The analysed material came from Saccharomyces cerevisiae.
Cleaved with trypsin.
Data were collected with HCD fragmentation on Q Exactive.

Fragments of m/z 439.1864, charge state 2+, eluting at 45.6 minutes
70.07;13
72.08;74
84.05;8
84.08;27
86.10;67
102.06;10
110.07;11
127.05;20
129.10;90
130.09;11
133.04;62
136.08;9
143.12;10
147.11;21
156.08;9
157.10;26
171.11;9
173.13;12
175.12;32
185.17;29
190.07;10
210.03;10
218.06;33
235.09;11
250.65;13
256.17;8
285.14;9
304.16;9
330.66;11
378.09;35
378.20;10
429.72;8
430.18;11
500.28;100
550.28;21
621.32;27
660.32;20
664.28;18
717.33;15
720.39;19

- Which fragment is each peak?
  y1 +R = 175.12; y2 +E = 304.16; y4 +PV = 500.28; y4(2+) = 250.65; y5 +C[+57.0215] = 660.32; y5(2+) = 330.66; y6 +G = 717.33; b2 +C[+57.0215]G = 218.06; b3 +C[+57.0215] = 378.09; a1 = 133.04; a2 = 190.07; immonium P = 70.07; immonium V = 72.08; immonium E-H2O = 84.05; immonium E = 102.06

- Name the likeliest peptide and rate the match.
  C[+57.0215]GC[+57.0215]PVER - 98%

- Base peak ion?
  At m/z 500.28: y4, corresponding to the last 4 residues (PVER), charge 1+.

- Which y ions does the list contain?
  y1, y2, y4, y5 and y6.

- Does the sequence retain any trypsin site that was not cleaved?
  The peptide contains none.

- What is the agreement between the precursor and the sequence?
  The m/z calculates to 439.1864, so the error is 0.0 ppm.